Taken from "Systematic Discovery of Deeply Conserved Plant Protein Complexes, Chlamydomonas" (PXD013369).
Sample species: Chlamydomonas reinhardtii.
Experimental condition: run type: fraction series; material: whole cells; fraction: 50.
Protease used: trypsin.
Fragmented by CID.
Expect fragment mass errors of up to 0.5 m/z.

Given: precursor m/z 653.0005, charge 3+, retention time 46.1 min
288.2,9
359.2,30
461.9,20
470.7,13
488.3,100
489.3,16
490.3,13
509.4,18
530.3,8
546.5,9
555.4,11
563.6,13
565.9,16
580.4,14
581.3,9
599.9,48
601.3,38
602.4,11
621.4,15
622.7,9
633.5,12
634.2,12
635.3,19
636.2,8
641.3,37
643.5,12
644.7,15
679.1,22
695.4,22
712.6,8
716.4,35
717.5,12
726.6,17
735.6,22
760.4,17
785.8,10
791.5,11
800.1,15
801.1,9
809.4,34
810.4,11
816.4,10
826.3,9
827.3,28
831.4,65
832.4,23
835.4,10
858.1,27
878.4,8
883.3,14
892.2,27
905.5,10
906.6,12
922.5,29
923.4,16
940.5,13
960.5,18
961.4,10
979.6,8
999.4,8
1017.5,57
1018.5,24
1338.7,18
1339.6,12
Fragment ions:
488.3	y4
831.4	y7
1017.5	y9
601.3	y5
716.4	y6
809.4	b7-H2O
359.2	y3
922.5	b8-H2O
858.1	y15^2+
892.2	b16^2+
1018.5	y9 isotope
832.4	y7 isotope
735.6	b13^2+
679.1	b12^2+
695.4	b6-H2O
461.9	b8-H2O^2+
960.5	y8
1338.7	b12-H2O
509.4	y9^2+
726.6	b13-H2O^2+
565.9	y10^2+
489.3	y4 isotope
923.4	b8-H2O isotope
800.1	b14^2+
621.4	b11^2+
580.4	b5-H2O
470.7	b8^2+
940.5	b8
1339.6	b12-H2O isotope
717.5	y6 isotope
602.4	y5 isotope
961.4	y8 isotope
835.4	b15^2+
288.2	y2
622.7	y11^2+
979.6	b9-H2O
999.4	y9-H2O
Suggested sequence: ELNKLDNLGEDDIEAIR
Confidence: 99%
Chemical formula: C82H137N23O32
Calculated monoisotopic mass: 1955.9800 Da
Error: -0.2 ppm
Cleavages seen: 12 of 16
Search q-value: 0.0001
Source protein: Thioredoxin domain-containing protein (CHLRE_01g037800v5, A8HMA7)
Residues: 29-45
Species: Chlamydomonas reinhardtii
Precursor neutral mass: 1955.980 Da